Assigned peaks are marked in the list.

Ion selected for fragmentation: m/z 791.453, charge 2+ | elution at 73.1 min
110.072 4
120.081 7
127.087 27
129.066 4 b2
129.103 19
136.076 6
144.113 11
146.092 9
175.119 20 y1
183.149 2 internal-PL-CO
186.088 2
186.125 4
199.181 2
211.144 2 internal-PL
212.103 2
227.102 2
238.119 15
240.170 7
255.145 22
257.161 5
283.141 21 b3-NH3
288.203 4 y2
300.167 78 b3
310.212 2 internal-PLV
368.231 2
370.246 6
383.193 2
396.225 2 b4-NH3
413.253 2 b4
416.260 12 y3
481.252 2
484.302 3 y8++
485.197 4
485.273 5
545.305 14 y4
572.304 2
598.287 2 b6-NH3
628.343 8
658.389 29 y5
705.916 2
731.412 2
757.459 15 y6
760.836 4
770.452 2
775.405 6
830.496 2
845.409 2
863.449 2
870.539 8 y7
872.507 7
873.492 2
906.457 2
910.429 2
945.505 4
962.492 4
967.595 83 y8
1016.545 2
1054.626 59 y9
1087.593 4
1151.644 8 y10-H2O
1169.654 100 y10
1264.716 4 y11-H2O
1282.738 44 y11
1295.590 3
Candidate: AGK[+43.0058]IDSPLVLEQLR 0.85
Mods: carbamylation on K3
Formula: C69H120N20O22
Calculated mass: 1580.8886 Da
Bonds covered: 12 of 13
Protein: Myosin motor domain-containing protein (DPMN_026642, A0A9D4RDQ0)
Location: 580-593
Organism: Dreissena polymorpha
Order taken from the database: A1-G2

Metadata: The sample was obtained from Dreissena polymorpha. Proteins were proteolysed with trypsin. Spectrometer: Q Exactive.